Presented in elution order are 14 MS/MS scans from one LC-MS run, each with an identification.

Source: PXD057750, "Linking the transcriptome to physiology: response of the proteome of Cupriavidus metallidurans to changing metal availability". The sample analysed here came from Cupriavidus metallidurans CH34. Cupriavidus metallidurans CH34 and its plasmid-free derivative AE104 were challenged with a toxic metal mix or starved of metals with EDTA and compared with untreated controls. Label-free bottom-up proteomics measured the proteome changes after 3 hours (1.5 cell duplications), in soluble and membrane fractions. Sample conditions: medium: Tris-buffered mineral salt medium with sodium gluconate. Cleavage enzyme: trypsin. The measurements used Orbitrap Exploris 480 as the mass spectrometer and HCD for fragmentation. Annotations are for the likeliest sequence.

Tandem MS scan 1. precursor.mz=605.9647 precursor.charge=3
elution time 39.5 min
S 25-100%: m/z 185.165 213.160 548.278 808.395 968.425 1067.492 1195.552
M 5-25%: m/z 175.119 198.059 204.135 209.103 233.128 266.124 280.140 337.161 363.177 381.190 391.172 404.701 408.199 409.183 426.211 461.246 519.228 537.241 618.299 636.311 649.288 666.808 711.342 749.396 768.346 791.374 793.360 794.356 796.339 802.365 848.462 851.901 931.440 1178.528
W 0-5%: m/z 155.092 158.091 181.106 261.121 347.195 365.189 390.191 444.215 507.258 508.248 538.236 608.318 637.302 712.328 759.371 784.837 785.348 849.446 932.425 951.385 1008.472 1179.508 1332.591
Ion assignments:
175.119  y1 +R
461.246  y4 +NAT
548.278  y5 +S
711.342  y6 +Y
808.395  y7 +P
404.701  y7++
968.425  y8 +C[Carbamidomethyl]
1067.492  y9 +V
1195.552  y10 +Q
666.808  y11++ +H
802.365  y14++ +EAA
851.901  y15++ +V
213.160  b2 +LV
749.396  b7
848.462  b8 +V
158.091  y1-NH3
444.215  y4-NH3
791.374  y7-NH3
1178.528  y10-NH3
793.360  y14-H2O++
185.165  a2
181.106  internal-AH-CO
209.103  internal-AH
266.124  internal-HQ
280.140  internal-AAH
337.161  internal-AHQ
408.199  internal-AAHQ
409.183  internal-EAAH
Sequence: LVEAAHQVC[Carbamidomethyl]PYSNATR
Confidence: confident, 99%
Lower-ranked matches: none
PTMs: carbamidomethylation on C9
Calculated monoisotopic mass: 1814.8734 Da
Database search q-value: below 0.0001
Protein: Organic hydroperoxide resistance protein OhrB, 0smC family (ohrB, Q1LH86)
Residues: 115-130
Organism: Cupriavidus metallidurans

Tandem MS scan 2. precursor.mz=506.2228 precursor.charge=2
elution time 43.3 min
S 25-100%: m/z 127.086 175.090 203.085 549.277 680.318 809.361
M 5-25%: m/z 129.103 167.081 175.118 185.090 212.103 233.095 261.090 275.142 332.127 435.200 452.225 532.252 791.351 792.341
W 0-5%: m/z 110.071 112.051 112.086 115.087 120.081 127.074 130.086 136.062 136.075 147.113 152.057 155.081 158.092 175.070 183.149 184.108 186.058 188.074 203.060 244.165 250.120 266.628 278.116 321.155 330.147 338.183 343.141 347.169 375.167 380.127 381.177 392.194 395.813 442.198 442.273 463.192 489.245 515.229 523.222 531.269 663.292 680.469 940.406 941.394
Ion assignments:
175.118  y1 +R
338.183  y2 +Y
452.225  y3 +N
549.277  y4 +P
275.142  y4++
680.318  y5 +M
809.361  y6 +E
940.406  y7 +M
203.085  b2 +AM
332.127  b3 +E
158.092  y1-NH3
321.155  y2-NH3
435.200  y3-NH3
531.269  y4-H2O
532.252  y4-NH3
266.628  y4-NH3++
663.292  y5-NH3
791.351  y6-H2O
792.341  y6-NH3
175.090  a2
184.108  internal-PN-CO
212.103  internal-PN
233.095  internal-ME-CO
250.120  internal-NY-CO
261.090  internal-ME
278.116  internal-NY
343.141  internal-MPN
375.167  internal-PNY
112.086  immonium R-NH3
136.075  immonium Y
Sequence: AMEMPNYR
Confidence: confident, 99%
Lower-ranked matches: none
PTMs: none
Calculated monoisotopic mass: 1010.4314 Da
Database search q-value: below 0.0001
Protein: Extra-cytoplasmic Solute Receptor (bug, Q1LMA5)
Residues: 278-285
Organism: Cupriavidus metallidurans

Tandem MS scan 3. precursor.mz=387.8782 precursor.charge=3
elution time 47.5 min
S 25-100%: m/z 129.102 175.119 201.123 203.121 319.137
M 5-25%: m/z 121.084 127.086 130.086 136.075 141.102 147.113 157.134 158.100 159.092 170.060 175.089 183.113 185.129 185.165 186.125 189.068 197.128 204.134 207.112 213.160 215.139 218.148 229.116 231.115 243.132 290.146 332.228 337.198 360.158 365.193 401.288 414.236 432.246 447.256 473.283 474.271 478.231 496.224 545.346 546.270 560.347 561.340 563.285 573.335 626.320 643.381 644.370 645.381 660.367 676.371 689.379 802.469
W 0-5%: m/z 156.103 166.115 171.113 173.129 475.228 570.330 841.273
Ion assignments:
147.113  y1 +K
332.228  y3 +GK
447.256  y4 +D
560.347  y5 +I
689.379  y6 +E
802.469  y7 +L
231.115  b2 +MV
360.158  b3 +E
129.102  y1-H2O
130.086  y1-NH3
203.121  a2
Sequence: MVELEIDGKK
Confidence: confident, 99%
Lower-ranked matches: none
PTMs: none
Calculated monoisotopic mass: 1160.6111 Da
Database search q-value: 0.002
Protein: NADH-quinone oxidoreductase (nuoG, Q1LPV7)
Residues: 1-10
Organism: Cupriavidus metallidurans

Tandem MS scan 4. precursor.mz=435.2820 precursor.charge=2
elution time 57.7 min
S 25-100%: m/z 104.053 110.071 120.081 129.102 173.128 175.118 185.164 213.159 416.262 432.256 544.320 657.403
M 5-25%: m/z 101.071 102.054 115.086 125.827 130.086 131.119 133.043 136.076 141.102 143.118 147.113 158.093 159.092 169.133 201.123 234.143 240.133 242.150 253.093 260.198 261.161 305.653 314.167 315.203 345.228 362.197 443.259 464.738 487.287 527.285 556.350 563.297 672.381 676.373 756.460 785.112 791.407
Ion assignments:
175.118  y1 +R
345.228  y3 +GL
416.262  y4 +A
544.320  y5 +Q
657.403  y6 +L
756.460  y7 +V
213.159  b2 +LV
158.093  y1-NH3
527.285  y5-NH3
185.164  a2
242.150  internal-LQ
101.071  immonium Q
Sequence: LVLQAGLR
Confidence: confident, 99%
Lower-ranked matches: none
PTMs: none
Calculated monoisotopic mass: 868.5494 Da
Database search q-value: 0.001
Protein: Outer membrane protein assembly factor BamA (yaeT, Q1LNF0)
Residues: 466-473
Organism: Cupriavidus metallidurans

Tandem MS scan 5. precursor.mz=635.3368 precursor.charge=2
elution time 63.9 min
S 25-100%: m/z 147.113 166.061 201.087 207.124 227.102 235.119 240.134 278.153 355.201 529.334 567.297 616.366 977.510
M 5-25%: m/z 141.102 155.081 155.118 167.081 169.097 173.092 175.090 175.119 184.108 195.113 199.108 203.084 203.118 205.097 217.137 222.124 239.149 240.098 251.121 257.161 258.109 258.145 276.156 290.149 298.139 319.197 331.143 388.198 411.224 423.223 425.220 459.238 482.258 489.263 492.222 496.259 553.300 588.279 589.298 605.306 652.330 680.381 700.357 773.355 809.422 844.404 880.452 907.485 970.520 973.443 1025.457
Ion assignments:
147.113  y1 +K
319.197  y3 +AT
529.334  y5 +PI
616.366  y6 +S
970.520  y10-H2O
155.081  a2
Sequence: [Gln->pyro-Glu]-QAVDGTVSPIATK
Confidence: probable, 90%
Lower-ranked matches: none
PTMs: cyclisation to pyroglutamate on the N-terminus
Calculated monoisotopic mass: 1268.6612 Da
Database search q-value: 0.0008
Protein: Surface antigen domain-containing protein (Rmet_4756, Q1LE08)
Residues: 79-91
Organism: Cupriavidus metallidurans
Probably co-isolated: KQMAEQGAEPHPEKPAELAAFMK, 4+, precursor 635.32. Ions: b2 257.161, y2 278.153, b3 388.198, y3 425.220, b4 459.238, y4 496.259, y5 567.297, b5 588.279, y6 680.381, y7 809.422, b8 844.404, b9 973.443, y9 977.510

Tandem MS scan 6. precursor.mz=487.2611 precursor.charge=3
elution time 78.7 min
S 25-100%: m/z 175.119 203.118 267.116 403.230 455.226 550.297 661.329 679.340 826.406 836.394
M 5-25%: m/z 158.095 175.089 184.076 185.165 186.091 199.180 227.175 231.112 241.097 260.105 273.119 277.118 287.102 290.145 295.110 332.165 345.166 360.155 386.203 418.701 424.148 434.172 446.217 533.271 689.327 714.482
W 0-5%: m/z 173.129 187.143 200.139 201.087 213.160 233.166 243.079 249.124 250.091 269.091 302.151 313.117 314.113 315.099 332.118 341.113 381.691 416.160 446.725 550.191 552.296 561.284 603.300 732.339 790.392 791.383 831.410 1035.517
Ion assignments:
175.119  y1 +R
603.300  y5
302.151  y5++
732.339  y6 +E
831.410  y7 +V
227.175  b2 +IL
158.095  y1-NH3
199.180  a2
Sequence: ILTPGFVEHYAGR
Confidence: probable, 90%
Lower-ranked matches: none
PTMs: none
Calculated monoisotopic mass: 1458.7619 Da
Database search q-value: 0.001
Protein: Phosphoribosylglycinamide formyltransferase (purN, Q1LJC5)
Residues: 92-104
Organism: Cupriavidus metallidurans
Probably co-isolated: M[Oxidation]FEFLDR, 2+, precursor 487.23. Ions: y2 290.145, b2 295.110, y3 403.230, y4 550.297, y5 679.340, y6 826.406

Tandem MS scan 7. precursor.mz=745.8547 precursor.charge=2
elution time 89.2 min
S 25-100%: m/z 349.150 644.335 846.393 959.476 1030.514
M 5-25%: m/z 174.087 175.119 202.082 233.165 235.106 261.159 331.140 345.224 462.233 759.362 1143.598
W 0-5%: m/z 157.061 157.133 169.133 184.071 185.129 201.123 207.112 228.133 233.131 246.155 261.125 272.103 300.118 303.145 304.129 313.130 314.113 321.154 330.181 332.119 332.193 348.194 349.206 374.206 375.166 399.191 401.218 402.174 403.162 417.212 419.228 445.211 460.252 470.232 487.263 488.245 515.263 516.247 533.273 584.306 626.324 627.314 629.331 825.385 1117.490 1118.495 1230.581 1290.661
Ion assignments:
175.119  y1 +R
825.385  y6
1117.490  y8 +YE
1230.581  y9 +L
261.125  b2 +M[Oxidation]I
374.206  b3 +L
233.131  a2
1118.495  y8 isotope
Sequence: M[Oxidation]ILYEYPFNER
Confidence: probable, 85%
Lower-ranked matches: none
PTMs: oxidation on M1
Calculated monoisotopic mass: 1489.6912 Da
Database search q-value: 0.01
Protein: Cell division protein ZapD (zapD, Q1LIP2)
Residues: 1-11
Organism: Cupriavidus metallidurans

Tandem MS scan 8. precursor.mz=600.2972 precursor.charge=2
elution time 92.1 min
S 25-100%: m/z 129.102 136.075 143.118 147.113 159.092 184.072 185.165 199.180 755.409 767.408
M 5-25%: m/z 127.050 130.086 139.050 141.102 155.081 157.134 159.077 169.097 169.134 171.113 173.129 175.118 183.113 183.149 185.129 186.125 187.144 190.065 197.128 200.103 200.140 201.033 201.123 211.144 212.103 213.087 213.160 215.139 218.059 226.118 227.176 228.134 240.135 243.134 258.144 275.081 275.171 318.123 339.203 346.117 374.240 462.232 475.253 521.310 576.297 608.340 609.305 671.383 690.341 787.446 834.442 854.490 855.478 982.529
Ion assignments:
147.113  y1 +K
374.240  y3 +NL
521.310  y4 +F
608.340  y5 +S
755.409  y6 +F
982.529  y9 +GAV
218.059  b2 +GC[Carbamidomethyl]
275.081  b3 +G
346.117  b4 +A
129.102  y1-H2O
130.086  y1-NH3
190.065  a2
318.123  a4
228.134  internal-GAV
462.232  internal-SFNL
Sequence: GC[Carbamidomethyl]GAVFSFNLK
Confidence: confident, 99%
Lower-ranked matches: none
PTMs: carbamidomethylation on C2
Calculated monoisotopic mass: 1198.5805 Da
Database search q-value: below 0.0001
Protein: O-Acetylhomoserine sulfhydrylase (metY, Q1LPA6)
Residues: 354-364
Organism: Cupriavidus metallidurans

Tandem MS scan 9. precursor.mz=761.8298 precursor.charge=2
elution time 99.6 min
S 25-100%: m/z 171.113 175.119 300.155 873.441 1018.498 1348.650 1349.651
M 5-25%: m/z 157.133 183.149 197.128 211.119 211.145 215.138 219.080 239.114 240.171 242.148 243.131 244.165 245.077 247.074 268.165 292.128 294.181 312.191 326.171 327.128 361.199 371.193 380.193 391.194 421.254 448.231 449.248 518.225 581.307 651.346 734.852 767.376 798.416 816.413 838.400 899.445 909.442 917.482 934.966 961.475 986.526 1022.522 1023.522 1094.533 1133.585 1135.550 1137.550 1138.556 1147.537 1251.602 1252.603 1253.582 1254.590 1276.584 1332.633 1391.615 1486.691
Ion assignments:
175.119  y1 +R
391.194  y3 +TD
651.346  y5 +FI
798.416  y6 +F
961.475  y7 +Y
1018.498  y8 +G
1147.537  y9 +E
1276.584  y10 +E
1391.615  y11 +D
247.074  b2 +MD
219.080  a2
Sequence: MDEEGYFFITDR
Confidence: confident, 99%
Lower-ranked matches: none
PTMs: none
Calculated monoisotopic mass: 1521.6446 Da
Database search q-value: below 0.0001
Protein: Long-chain-fatty-acid-CoA ligase (Acyl-CoA synthetase (AMP-forming)/AMP-acid ligase II) (fadD, Q1LK14)
Residues: 446-457
Organism: Cupriavidus metallidurans
Probably co-isolated: GLELAPITHPNDLAAGETASFR, 3+, precursor 760.73. Ions: b2 171.113, b3 300.155, y5 581.307, y8 838.400, y9 909.442, y10 1022.522, y11 1137.550, y12 1251.602, y13 1348.650

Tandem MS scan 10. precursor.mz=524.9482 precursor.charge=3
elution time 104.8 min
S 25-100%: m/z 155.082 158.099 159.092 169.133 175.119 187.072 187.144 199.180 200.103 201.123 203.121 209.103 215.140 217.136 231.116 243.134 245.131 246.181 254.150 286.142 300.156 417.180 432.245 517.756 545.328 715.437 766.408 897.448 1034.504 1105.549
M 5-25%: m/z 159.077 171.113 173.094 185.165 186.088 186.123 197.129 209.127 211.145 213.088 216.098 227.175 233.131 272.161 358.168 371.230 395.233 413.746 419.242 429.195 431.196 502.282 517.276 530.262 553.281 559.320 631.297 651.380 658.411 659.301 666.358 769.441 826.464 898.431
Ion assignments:
246.181  y2 +VK
432.245  y4 +GE
545.328  y5 +L
658.411  y6 +L
715.437  y7 +G
231.116  b2 +MV
417.180  b4 +AD
530.262  b5 +L
659.301  b6 +E
826.464  y8-NH3
203.121  a2
300.156  internal-ADL
429.195  internal-ADLE
Sequence: MVADLEAQGLLGEVK
Confidence: confident, 99%
Lower-ranked matches: none
PTMs: none
Calculated monoisotopic mass: 1571.8229 Da
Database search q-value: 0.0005
Protein: Valine--tRNA ligase (valS, Q1LK19)
Residues: 332-346
Organism: Cupriavidus metallidurans

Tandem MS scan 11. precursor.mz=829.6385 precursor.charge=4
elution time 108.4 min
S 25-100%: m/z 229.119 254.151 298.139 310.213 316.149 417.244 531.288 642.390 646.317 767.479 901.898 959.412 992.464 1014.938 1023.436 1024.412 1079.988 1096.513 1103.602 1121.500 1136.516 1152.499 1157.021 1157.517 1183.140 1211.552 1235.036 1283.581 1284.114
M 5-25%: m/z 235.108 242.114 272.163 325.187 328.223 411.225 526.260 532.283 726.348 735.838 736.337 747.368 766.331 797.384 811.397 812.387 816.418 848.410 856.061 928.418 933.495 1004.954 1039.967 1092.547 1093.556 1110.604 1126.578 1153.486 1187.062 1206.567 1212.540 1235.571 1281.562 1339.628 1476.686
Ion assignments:
526.260  y4
726.348  y6 +AE
797.384  y7 +A
928.418  y8 +M
1096.513  y10 +PA
1211.552  y11 +D
1339.628  y12 +K
1476.686  y13 +H
1039.967  y18++
1121.500  y19++ +Y
1157.021  y20++ +A
1206.567  y21++ +V
1283.581  y23++ +PG
856.061  y23+++
229.119  b2 +DL
316.149  b3 +S
298.139  b3-H2O
411.225  b4-H2O
242.114  internal-SPG
254.151  internal-PGV
325.187  internal-PGVA
1157.517  y20++ isotope
Sequence: DLSLAYSPGVAYAC[Carbamidomethyl]EEIHKDPAMAAEYTSR
Confidence: confident, 99%
Lower-ranked matches: none
PTMs: carbamidomethylation on C14
Calculated monoisotopic mass: 3314.5224 Da
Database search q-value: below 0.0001
Protein: NADP-dependent fused malic enzyme oxidoreductase phosphotransacetylase (maeB, Q1LQ12)
Residues: 50-79
Organism: Cupriavidus metallidurans

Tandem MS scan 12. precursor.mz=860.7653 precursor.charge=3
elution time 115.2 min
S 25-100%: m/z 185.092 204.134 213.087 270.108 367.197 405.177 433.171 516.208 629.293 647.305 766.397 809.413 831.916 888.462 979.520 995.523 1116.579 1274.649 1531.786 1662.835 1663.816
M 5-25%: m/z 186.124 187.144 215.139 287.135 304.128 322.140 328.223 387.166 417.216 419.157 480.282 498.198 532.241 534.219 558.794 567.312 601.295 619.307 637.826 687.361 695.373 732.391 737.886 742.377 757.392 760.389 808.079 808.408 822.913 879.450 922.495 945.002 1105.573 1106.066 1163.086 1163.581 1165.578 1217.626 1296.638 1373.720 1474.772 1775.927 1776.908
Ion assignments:
204.134  y2 +GK
367.197  y3 +Y
480.282  y4 +L
567.312  y5 +S
695.373  y6 +Q
809.413  y7 +N
922.495  y8 +I
979.520  y9 +G
1116.579  y10 +H
558.794  y10++
1217.626  y11 +T
1274.649  y12 +G
637.826  y12++
1373.720  y13 +V
687.361  y13++
1474.772  y14 +T
737.886  y14++
1531.786  y15 +G
766.397  y15++
1662.835  y16 +M
831.916  y16++
1775.927  y17 +L
888.462  y17++
945.002  y18++ +L
995.523  y19++ +T
1105.573  y21++ +GY
1163.086  y22++ +D
808.079  y23+++ +P
186.124  y2-H2O
757.392  y15-H2O++
822.913  y16-H2O++
879.450  y17-H2O++
185.092  internal-PD-CO
187.144  internal-TL-CO
213.087  internal-PD
215.139  internal-TL
270.108  internal-PDG
304.128  internal-GYT-H2O
322.140  internal-GYT
328.223  internal-TLL
433.171  internal-PDGY
534.219  internal-PDGYT
647.305  internal-PDGYTL
808.408  y23+++ isotope
1106.066  y21++ isotope
1163.581  y22++ isotope
Sequence: SAPDGYTLLMGTVGTHGINQSLYGK
Confidence: confident, 98%
Lower-ranked matches: none
PTMs: none
Calculated monoisotopic mass: 2579.2690 Da
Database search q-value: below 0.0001
Protein: Extra-cytoplasmic Solute Receptor protein (bug, Q1LIK9)
Residues: 87-111
Organism: Cupriavidus metallidurans

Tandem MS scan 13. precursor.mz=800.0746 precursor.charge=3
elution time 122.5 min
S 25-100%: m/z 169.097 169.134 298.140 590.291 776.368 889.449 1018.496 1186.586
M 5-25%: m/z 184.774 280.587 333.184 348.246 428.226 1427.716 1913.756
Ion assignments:
333.184  y3 +TGR
590.291  y5 +QE
776.368  y6 +W
889.449  y7 +L
1018.496  y8 +E
1186.586  y10 +PA
1427.716  y12 +IQ
169.097  internal-PA
298.140  internal-PAE
428.226  internal-LWQ
Sequence: AGAVELSM[Oxidation]PVIQPAELWQETGR
Confidence: probable, 90%
Lower-ranked matches: none
PTMs: oxidation on M8
Calculated monoisotopic mass: 2397.1998 Da
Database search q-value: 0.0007
Protein: Proline--tRNA ligase (proS, Q1LIQ4)
Residues: 64-85
Organism: Cupriavidus metallidurans

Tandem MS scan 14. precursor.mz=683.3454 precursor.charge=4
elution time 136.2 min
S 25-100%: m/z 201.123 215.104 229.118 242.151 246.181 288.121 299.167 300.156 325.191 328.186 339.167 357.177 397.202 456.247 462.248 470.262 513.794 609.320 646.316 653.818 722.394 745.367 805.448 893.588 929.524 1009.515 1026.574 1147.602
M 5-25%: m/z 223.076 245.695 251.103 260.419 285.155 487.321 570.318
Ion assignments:
246.181  y2 +VK
487.321  y5 +AAV
462.248  b3 +KWF
609.320  b4 +F
722.394  b5 +L
1009.515  b8 +TAD
805.448  b6-H2O
242.151  internal-AAV
288.121  internal-TAD
339.167  internal-LEN-H2O
357.177  internal-LEN
Sequence: KWFFLTADYAFGHSLENDTAAVVK
Confidence: probable, 90%
Lower-ranked matches: none
PTMs: none
Calculated monoisotopic mass: 2729.3490 Da
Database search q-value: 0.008
Protein: ABC-type transporter, periplasmic component (Rmet_3518, Q1LHI6)
Residues: 168-191
Organism: Cupriavidus metallidurans